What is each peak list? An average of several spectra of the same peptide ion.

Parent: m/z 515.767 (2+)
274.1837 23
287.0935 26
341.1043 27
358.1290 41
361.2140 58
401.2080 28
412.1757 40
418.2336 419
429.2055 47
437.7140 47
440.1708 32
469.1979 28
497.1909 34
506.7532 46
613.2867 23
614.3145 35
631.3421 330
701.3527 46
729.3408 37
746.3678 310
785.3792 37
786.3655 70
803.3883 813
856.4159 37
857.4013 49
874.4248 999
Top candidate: GVAGN(+0.98)NVGSVR
Match confidence: almost certain
Matched intensity: 94%
Peak assignments:
274.1837 23 y2
287.0935 26 internal GN(+0.98)N
341.1043 27 none
358.1290 41 internal AGN(+0.98)N
361.2140 58 y3
401.2080 28 y4-NH3
412.1757 40 none
418.2336 419 y4
429.2055 47 y9-NH3 2+
437.7140 47 y9 2+
440.1708 32 none
469.1979 28 none
497.1909 34 b6-NH3
506.7532 46 parent-H2O 2+
613.2867 23 b7
614.3145 35 y6-NH3
631.3421 330 y6
701.3527 46 none
729.3408 37 y7-NH3
746.3678 310 y7
785.3792 37 y8-H2O
786.3655 70 y8-NH3
803.3883 813 y8
856.4159 37 none
857.4013 49 y9-NH3
874.4248 999 y9

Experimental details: Species sampled: Zea mays. Method used for fragmentation: CID.